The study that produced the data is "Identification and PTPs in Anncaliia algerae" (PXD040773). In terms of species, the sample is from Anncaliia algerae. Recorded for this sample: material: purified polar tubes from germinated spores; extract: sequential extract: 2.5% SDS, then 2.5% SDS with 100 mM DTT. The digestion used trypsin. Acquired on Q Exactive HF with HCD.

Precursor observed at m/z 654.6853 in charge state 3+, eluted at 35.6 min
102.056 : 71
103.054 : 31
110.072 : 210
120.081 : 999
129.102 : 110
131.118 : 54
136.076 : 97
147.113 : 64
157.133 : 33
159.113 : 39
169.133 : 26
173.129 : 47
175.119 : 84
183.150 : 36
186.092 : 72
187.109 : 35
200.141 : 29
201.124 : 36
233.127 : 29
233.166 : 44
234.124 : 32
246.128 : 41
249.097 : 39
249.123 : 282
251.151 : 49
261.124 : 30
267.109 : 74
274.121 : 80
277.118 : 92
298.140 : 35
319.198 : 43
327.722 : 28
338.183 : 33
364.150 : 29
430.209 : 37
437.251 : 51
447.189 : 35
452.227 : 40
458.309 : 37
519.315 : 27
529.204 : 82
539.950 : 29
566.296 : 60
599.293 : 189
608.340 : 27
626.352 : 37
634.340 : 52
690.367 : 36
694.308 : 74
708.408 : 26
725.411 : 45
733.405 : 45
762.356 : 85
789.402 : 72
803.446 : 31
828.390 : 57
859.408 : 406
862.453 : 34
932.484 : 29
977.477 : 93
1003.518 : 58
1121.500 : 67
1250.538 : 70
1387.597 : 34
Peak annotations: 147.113 [y1 +K], 319.198 [y3 +AT], 519.315 [y5 +SI], 634.340 [y6 +D], 733.405 [y7 +V], 862.453 [y8 +E], 977.477 [y9 +D], 626.352 [b6], 129.102 [y1-H2O], 608.340 [b6-H2O], 102.056 [a1], 120.081 [imm F]
Top candidate: EKAPSIVFIDEVDSIATK [0.99]
PTMs: none | Chemical formula: C88H144N20O30 | Calculated monoisotopic mass: 1961.0357 Da | Mass error: -0.8 ppm | Matched intensity: 32% | Cleavages seen: 8 of 17 | From protein: 26S proteasome regulatory subunit 6B homolog (H312_00368, A0A059F544) | Protein positions: 219-236 | Taxon: Anncaliia algerae | Neutral mass: 1961.034 Da | Stretches of unproven order: E1-I6, V7-I9, S14-I15, A16-T17
Further peaks fit a co-eluting peptide: FESVIHEFDPYFNYR (3+, m/z 654.97): 175.119 [y1], 277.118 [b2], 338.183 [y2], 364.150 [b3], 452.227 [y3], 599.293 [y4], 762.356 [y5], 859.408 [y6], 1121.500 [y8]